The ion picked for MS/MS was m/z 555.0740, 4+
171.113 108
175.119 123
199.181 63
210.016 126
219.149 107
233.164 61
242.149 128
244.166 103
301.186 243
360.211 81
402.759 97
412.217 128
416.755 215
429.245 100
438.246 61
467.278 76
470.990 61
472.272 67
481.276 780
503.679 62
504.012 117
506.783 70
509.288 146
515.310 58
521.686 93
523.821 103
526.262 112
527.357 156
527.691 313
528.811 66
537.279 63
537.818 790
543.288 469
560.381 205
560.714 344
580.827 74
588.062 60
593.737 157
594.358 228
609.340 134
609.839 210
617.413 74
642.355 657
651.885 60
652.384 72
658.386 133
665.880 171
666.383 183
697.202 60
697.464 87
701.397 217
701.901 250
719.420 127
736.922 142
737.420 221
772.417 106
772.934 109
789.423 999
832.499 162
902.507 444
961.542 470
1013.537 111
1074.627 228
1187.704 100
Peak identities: 244.17 -> y2; 429.25 -> y4; 543.29 -> y5; 642.36 -> y6; 789.42 -> y7; 902.51 -> y8; 301.19 -> b3; 438.25 -> b4; 509.29 -> b5; 719.42 -> b7; 360.21 -> b7²⁺; 832.50 -> b8; 416.76 -> b8²⁺; 961.54 -> b9; 481.28 -> b9²⁺; 1074.63 -> b10; 537.82 -> b10²⁺; 1187.70 -> b11; 594.36 -> b11²⁺; 658.39 -> b12²⁺; 412.22 -> y4-NH3; 526.26 -> y5-NH3; 1013.54 -> y9-NH3; 472.27 -> b9-H2O²⁺; 528.81 -> b10-H2O²⁺; 242.15 -> int LQ
Proposed sequence: KTAHAPLIELLQIFVNQGPK
Reliability: 99%
Monoisotopic mass: 2216.2681 Da
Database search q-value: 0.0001
Protein's organism: Toxoplasma gondii

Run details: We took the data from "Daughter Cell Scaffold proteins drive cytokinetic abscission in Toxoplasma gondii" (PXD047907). Sample species: Toxoplasma gondii GT1. The sample: material: tachyzoites. The digesting enzyme was trypsin. Data were collected on Q Exactive.